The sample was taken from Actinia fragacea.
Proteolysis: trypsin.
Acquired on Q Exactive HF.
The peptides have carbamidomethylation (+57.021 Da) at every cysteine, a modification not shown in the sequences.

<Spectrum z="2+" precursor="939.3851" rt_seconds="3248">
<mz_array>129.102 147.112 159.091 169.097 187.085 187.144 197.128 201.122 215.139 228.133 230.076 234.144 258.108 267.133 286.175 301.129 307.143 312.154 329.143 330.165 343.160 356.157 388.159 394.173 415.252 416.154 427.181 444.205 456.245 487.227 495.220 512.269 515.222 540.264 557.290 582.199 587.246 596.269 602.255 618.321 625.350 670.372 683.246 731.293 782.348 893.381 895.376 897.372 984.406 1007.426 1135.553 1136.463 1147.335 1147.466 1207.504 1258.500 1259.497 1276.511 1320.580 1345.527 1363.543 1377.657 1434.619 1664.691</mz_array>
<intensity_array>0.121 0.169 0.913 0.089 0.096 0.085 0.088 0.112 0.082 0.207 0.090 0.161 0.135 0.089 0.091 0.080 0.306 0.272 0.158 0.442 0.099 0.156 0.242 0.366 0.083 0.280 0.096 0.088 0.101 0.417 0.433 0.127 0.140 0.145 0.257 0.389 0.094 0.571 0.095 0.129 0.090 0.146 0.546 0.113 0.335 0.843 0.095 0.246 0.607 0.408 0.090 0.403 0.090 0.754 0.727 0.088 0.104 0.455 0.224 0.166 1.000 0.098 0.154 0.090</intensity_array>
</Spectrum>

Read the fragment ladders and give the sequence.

The precursor appears at m/z 939.3851 with charge 2+; its neutral mass is 1876.756 Da.

The y series is read from the C-terminus and starts from water plus a proton (19.018):
y1 147.112: +128.094 = K
y2 234.144: +87.032 = S
y3 394.173: +160.029 = C(+57.02)
y4 495.220: +101.047 = T
y5 596.269: +101.049 = T
y6 782.348: +186.079 = W
y7 897.372: +115.024 = D
y8 984.406: +87.034 = S
y9 1147.466: +163.060 = Y
y10 1276.511: +129.045 = E
y11 1363.543: +87.032 = S
From the final y ion to the full peptide (MH+): 514.22 = an unresolved gap

From a start of one proton (1.007), the b ions read from the N-terminal end:
b ion 329.143: +328.136 = an unresolved gap
b ion 515.222: +186.079 = W
b ion 602.255: +87.033 = S
b ion 731.293: +129.038 = E

Sequence with mass gaps: {328.136}WSEYSDWTTCSK.

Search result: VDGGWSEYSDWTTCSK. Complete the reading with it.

Gap 328.136 -> VDGG (328.138)
Total: 1876.757 Da calculated, 1876.756 Da from the precursor.

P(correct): 0.99
Marked peaks: y1-H2O+ = 129.102, y1+ = 147.112, imm W = 159.091, int DGG = 230.076, y2+ = 234.144, int GGW = 301.129, b4+ = 329.143, int GGWS = 388.159, y3+ = 394.173, int DGGW = 416.154, a5+ = 487.227, y4+ = 495.220, b5+ = 515.222, y5+ = 596.269, b6+ = 602.255, b7+ = 731.293, y6+ = 782.348, y7+ = 897.372, y8+ = 984.406, y9+ = 1147.466, y10-H2O+ = 1258.500, y10-H2O+ iso1 = 1259.497, y10+ = 1276.511, y11-H2O+ = 1345.527, y11+ = 1363.543